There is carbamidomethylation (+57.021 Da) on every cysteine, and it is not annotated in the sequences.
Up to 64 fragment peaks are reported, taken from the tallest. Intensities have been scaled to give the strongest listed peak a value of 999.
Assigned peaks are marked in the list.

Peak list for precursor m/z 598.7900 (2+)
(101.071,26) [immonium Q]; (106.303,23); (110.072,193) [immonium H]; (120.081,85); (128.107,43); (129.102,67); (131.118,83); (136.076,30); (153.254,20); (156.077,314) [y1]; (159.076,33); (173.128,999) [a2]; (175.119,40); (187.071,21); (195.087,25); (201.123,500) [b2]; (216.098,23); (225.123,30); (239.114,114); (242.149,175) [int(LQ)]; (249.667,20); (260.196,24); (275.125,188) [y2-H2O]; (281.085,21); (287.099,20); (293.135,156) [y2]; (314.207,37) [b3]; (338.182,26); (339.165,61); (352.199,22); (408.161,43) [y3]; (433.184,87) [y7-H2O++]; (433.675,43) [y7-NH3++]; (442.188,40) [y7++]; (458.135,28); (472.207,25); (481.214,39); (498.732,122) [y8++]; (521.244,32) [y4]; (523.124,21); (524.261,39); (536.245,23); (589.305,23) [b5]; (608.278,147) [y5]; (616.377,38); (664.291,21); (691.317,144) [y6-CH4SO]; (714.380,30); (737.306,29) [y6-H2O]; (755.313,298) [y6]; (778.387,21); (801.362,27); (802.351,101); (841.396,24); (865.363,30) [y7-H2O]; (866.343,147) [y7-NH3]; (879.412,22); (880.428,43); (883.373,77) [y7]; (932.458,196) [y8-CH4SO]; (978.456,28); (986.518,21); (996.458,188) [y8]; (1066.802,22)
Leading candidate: SILQM(+15.99)SLDHH
Posterior probability: 99%
Elemental formula: C50H81N15O17S
Monoisotopic mass: 1195.5656 Da
Error: -0.1 ppm
Explained intensity: 75%
Cleavages seen: 8 of 9
Protein's organism: Homo sapiens
Observed mass: 1195.565 Da

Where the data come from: The sample material stems from Homo sapiens. Recorded for this sample: extract: depleted plasma, basic reversed-phase peptide fraction; fraction: 6. Precursor fragmentation: HCD.